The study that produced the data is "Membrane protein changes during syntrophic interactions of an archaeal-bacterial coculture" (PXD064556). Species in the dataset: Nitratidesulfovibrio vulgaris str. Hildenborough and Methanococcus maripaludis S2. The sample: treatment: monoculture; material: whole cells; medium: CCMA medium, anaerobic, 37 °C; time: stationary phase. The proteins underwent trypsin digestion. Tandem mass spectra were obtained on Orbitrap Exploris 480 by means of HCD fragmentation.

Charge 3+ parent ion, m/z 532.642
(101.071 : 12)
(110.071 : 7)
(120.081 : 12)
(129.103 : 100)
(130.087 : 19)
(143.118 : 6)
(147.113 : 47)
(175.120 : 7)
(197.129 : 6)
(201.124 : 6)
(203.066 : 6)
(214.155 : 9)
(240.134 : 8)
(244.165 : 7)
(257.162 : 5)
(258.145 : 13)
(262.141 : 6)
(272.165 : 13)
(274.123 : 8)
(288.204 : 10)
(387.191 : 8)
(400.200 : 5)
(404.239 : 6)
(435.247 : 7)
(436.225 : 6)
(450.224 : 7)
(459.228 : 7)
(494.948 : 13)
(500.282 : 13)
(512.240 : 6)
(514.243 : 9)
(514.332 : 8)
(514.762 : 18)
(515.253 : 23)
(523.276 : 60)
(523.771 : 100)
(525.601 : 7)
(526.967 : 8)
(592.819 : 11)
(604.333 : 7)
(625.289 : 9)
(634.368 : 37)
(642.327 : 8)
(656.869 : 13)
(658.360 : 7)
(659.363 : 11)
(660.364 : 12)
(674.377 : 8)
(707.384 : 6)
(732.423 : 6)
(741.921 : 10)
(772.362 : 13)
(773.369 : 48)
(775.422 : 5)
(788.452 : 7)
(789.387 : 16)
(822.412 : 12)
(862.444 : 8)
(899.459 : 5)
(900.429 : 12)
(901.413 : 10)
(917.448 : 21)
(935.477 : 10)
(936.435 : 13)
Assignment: LGIKVSEHKESLQK
Assignment confidence: 99%
Modified residues: none | Monoisotopic mass: 1594.9043 Da | Share of listed intensity explained: 30% | Cleavages seen: 7 of 13 | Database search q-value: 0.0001 | Residues the ladder does not order: G2-I3, V5-E7, E10-Q13
What each peak is:
101.071  Q immonium
110.071  H immonium
129.103  y1-H2O+
130.087  y1-NH3+
143.118  a2+
147.113  y1+
257.162  y2-H2O+
258.145  y2-NH3+
435.247  y7++
494.948  y13+++
526.967  parent-NH3+++
592.819  y10++
604.333  y5+
656.869  y11++
732.423  y6+
741.921  y13++